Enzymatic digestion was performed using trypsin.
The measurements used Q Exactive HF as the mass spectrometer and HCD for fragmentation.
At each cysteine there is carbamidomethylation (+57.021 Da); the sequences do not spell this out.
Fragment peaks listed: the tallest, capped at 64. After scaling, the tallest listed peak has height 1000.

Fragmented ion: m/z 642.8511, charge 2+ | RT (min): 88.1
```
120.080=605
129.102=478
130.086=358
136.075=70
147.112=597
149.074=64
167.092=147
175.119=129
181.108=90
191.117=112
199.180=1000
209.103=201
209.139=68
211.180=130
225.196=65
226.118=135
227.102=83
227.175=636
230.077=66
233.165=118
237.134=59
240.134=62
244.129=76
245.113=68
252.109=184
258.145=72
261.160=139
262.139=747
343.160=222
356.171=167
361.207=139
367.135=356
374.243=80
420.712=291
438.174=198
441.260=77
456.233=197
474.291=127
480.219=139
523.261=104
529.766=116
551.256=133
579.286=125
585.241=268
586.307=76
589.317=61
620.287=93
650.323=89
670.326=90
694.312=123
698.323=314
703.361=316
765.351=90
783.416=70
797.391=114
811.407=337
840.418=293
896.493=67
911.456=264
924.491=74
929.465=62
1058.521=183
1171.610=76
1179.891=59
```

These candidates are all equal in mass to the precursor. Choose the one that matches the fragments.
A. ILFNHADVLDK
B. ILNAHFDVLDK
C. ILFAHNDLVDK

Candidate C: ILFAHNDLVDK. Matched b and y fragment ions: 13 for A, 10 for B and 18 for C.

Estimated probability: 0.99
Assigned peaks:
120.08: imm F
129.10: y1-18
130.09: y1-17
147.11: y1
181.11: internal AH-28
199.18: a2
209.10: internal AH
227.18: b2
230.08: internal ND
233.17: internal LF-28
244.13: y2-18
245.11: y2-17
252.11: internal HN
261.16: internal LF
262.14: y2
343.16: internal NDL
356.17: internal FAH
361.21: y3
367.14: internal HND
374.24: b3
420.71: y7^2
438.17: internal AHND
456.23: y8^2
474.29: y4
480.22: internal HNDL
529.77: y9^2
586.31: y10^2
589.32: y5
703.36: y6
783.42: a7
811.41: b7
840.42: y7
896.49: a8
911.46: y8
924.49: b8
1058.52: y9
1171.61: y10